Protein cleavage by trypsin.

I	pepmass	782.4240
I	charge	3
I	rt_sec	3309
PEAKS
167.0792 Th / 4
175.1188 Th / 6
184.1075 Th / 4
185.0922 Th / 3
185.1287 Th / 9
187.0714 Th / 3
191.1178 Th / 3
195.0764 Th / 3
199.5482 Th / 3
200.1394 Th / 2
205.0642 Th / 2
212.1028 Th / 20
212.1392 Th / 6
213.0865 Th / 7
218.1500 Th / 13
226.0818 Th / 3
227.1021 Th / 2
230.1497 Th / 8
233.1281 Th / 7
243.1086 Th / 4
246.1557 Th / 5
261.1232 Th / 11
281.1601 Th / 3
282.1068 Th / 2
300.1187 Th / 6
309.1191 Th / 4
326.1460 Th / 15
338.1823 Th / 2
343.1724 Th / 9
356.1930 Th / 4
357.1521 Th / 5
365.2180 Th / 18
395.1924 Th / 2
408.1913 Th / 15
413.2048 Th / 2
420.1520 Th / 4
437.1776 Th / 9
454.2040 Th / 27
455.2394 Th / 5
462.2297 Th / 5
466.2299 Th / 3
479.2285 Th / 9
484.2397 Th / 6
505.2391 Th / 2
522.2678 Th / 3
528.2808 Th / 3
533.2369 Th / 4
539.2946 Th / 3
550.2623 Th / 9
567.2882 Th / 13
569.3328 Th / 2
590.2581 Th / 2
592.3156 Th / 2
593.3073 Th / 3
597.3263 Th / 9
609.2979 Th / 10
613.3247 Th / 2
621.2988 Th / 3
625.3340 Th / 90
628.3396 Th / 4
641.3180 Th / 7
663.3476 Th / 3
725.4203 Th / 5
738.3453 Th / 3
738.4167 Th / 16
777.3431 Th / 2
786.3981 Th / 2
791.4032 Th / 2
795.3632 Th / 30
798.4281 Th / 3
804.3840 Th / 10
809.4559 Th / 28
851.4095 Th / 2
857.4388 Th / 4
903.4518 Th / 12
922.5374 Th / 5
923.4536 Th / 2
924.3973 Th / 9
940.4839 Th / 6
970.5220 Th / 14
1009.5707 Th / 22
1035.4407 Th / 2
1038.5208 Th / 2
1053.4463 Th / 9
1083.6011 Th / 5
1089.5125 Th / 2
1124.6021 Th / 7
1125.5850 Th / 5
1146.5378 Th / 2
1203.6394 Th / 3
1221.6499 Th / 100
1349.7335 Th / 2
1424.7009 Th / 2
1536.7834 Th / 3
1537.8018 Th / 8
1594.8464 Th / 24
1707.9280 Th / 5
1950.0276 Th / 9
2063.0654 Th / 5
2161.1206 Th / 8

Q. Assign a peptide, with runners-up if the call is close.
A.
- LAPNNQIGSTKPDSLALPYFAK, near certain

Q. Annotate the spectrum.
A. 184.1075 -> internal PN-CO, 185.0922 -> internal PD-CO, 185.1287 -> b2, 200.1394 -> y2-H2O, 212.1028 -> internal PN, 212.1392 -> internal TK-H2O, 213.0865 -> internal PD, 218.1500 -> y2, 230.1497 -> internal TK, 233.1281 -> internal PY-CO, 243.1086 -> internal NQ, 261.1232 -> internal PY, 282.1068 -> internal PDS-H2O, 300.1187 -> internal PDS, 326.1460 -> internal PNN, 356.1930 -> internal NQI, 357.1521 -> internal NNQ, 365.2180 -> y3, 408.1913 -> internal PYF, 413.2048 -> internal PDSL, 454.2040 -> internal PNNQ, 479.2285 -> internal PYFA, 484.2397 -> internal PDSLA, 528.2808 -> y4, 567.2882 -> internal PNNQI, 597.3263 -> internal PDSLAL, 621.2988 -> b6-NH3, 625.3340 -> y5, 738.4167 -> y6, 791.4032 -> b8-NH3, 809.4559 -> y7, 922.5374 -> y8, 1009.5707 -> y9, 1124.6021 -> b11, 1203.6394 -> b12-H2O, 1221.6499 -> b12, 1349.7335 -> y12, 1536.7834 -> b15, 1594.8464 -> y15, 1707.9280 -> y16, 1950.0276 -> y18, 2161.1206 -> y20
Probably mixed in: AFVHWYVGEGM(ox)EEGEFSEAR, charge 3, m/z 782.68; its peaks: 175.1188 -> y1, 246.1557 -> y2, 455.2394 -> b4, 462.2297 -> y4, 609.2979 -> y5, 641.3180 -> b5, 738.3453 -> y6, 795.3632 -> y7, 804.3840 -> b6, 903.4518 -> b7, 924.3973 -> y8, 1053.4463 -> y9, 1089.5125 -> b9, 1146.5378 -> b10